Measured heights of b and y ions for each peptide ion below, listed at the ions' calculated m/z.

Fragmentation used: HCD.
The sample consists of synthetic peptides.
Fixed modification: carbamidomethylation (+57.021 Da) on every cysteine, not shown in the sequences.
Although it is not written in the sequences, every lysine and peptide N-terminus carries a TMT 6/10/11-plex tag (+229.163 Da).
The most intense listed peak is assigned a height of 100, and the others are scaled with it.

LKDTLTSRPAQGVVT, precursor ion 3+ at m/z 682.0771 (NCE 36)
120.066|14.0 "y1", 219.134|19.0 "y2", 343.254|7.0 "b1", 350.760|6.0 "b2^2", 408.273|100.0 "b3^2", 458.797|14.0 "b4^2", 515.339|11.0 "b5^2", 565.863|7.0 "b6^2", 609.379|80.0 "b7^2", 671.372|3.0 "y7",
687.429|7.0 "b8^2", 771.474|3.0 "b10^2", 815.539|3.0 "b3", 827.473|5.0 "y8", 835.504|6.0 "b11^2", 851.488|5.0 "y14^2", 864.014|22.0 "b12^2", 913.549|29.0 "b13^2", 963.083|4.0 "b14^2", 1015.553|4.0 "y10",
1128.637|3.0 "y11", 1229.685|9.0 "y12", 1344.712|1.0 "y13"

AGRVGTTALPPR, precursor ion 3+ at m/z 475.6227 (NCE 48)
175.119|100.0 "y1", 185.116|2.0 "y3^2", 257.669|18.0 "b3^2", 272.172|28.0 "y2", 301.207|16.0 "b1", 358.229|18.0 "b2", 369.224|67.0 "y3", 386.237|2.0 "b6^2", 436.761|41.0 "b7^2", 472.280|51.0 "b8^2",
482.309|17.0 "y4", 514.330|3.0 "b3", 528.822|11.0 "b9^2", 553.346|22.0 "y5", 562.830|3.0 "y11^2", 654.393|17.0 "y6", 755.441|8.0 "y7", 812.462|14.0 "y8", 872.515|13.0 "b7", 911.531|5.0 "y9",
943.552|6.0 "b8"

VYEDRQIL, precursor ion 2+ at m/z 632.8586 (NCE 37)
132.102|11.0 "y1", 245.186|8.0 "y2", 329.239|59.0 "b1", 446.740|79.0 "b5^2", 492.302|48.0 "b2", 510.769|42.0 "b6^2", 529.346|88.0 "y4", 567.311|15.0 "b7^2", 621.345|72.0 "b3", 644.373|58.0 "y5",
736.371|100.0 "b4", 773.415|14.0 "y6", 892.473|20.0 "b5", 936.479|71.0 "y7"

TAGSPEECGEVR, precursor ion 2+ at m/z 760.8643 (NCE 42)
175.119|90.0 "y1", 274.187|100.0 "y2", 331.218|54.0 "b1", 402.255|30.0 "b2", 403.230|3.0 "y3", 459.276|36.0 "b3", 460.251|13.0 "y4", 546.308|73.0 "b4", 560.240|1.0 "y10^2", 620.282|34.0 "y5",
643.361|1.0 "b5", 749.325|25.0 "y6", 772.404|29.0 "b6", 878.367|4.0 "y7", 901.446|18.0 "b7", 975.420|24.0 "y8", 1061.477|5.0 "b8", 1062.452|6.0 "y9", 1118.499|5.0 "b9", 1119.474|14.0 "y10",
1190.511|17.0 "y11", 1247.541|8.0 "b10"

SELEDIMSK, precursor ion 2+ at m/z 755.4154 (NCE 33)
317.202|14.0 "b1", 376.276|23.0 "y1", 446.245|33.0 "b2", 463.308|30.0 "y2", 559.329|19.0 "b3", 594.348|30.0 "y3", 688.371|27.0 "b4", 707.432|62.0 "y4", 803.398|100.0 "b5", 822.459|27.0 "y5",
916.482|28.0 "b6", 951.502|19.0 "y6", 1047.523|23.0 "b7", 1064.586|22.0 "y7", 1134.555|8.0 "b8", 1193.629|12.0 "y8"

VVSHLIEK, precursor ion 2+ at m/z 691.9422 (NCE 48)
326.703|1.0 "b4^2", 329.239|100.0 "b1", 376.276|37.0 "y1", 428.307|47.0 "b2", 505.318|31.0 "y2", 515.339|45.0 "b3", 618.402|19.0 "y3", 652.398|31.0 "b4", 731.486|10.0 "y4", 765.482|11.0 "b5",
868.545|3.0 "y5", 878.566|3.0 "b6", 955.577|2.0 "y6"

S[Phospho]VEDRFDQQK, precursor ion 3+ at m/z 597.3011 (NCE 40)
376.276|100.0 "y1", 397.169|13.0 "b1", 448.707|3.0 "b5^2", 504.334|46.0 "y2", 525.798|45.0 "y6^2", 579.755|11.0 "b7^2", 583.312|30.0 "y7^2", 625.280|10.0 "b3", 632.393|58.0 "y3", 647.833|8.0 "y8^2",
697.367|13.0 "y9^2", 747.420|19.0 "y4", 894.488|17.0 "y5"